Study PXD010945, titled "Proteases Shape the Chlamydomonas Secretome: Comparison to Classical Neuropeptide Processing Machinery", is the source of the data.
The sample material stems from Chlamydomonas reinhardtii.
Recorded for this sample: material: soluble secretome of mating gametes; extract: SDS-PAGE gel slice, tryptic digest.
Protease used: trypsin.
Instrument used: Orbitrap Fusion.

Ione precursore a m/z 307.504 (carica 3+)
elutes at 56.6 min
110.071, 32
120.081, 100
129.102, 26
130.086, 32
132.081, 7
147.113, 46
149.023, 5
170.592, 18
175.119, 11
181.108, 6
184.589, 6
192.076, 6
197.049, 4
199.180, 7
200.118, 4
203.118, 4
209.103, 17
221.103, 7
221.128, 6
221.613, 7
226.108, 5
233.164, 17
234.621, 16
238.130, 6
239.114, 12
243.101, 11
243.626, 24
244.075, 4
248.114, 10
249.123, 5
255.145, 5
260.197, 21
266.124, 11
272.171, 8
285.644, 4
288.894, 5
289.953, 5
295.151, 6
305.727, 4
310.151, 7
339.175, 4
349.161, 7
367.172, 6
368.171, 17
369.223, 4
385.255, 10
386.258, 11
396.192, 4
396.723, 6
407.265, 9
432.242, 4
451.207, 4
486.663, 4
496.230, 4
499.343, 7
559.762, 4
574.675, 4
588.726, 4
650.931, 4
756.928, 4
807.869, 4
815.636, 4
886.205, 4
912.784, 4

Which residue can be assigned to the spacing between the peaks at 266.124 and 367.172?
The spacing comes out at 101.048. That corresponds to threonine (T), residue mass 101.048.

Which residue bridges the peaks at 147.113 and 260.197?
Peak-to-peak difference 113.084; matches leucine or isoleucine (L/I), residue mass 113.084.

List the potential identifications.
#1 GAHTFFIK: almost certain

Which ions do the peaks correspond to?
110.07: Imm-H
120.08: Imm-F
129.10: y1-H2O
130.09: y1-NH3
147.11: y1
181.11: int(AH-CO)
209.10: int(AH)
221.10: int(HT-H2O)
221.13: int(TF-CO)
238.13: a3
239.11: int(HT)
248.11: b3-H2O
249.12: int(TF)
260.20: y2
266.12: b3
310.15: int(AHT)
339.18: a4
349.16: b4-H2O
367.17: b4
396.19: int(TFF)
396.72: y6²⁺
407.27: y3
432.24: y7²⁺
496.23: b5-H2O

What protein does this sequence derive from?
NAD(P)-binding domain-containing protein (CHLRE_13g608000v5, A0A2K3D1L4), residues 188 to 195.

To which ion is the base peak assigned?
It is Imm-F at m/z 120.081: the immonium ion of phenylalanine.

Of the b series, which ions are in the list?
b3 and b4.

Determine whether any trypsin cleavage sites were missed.
None were missed.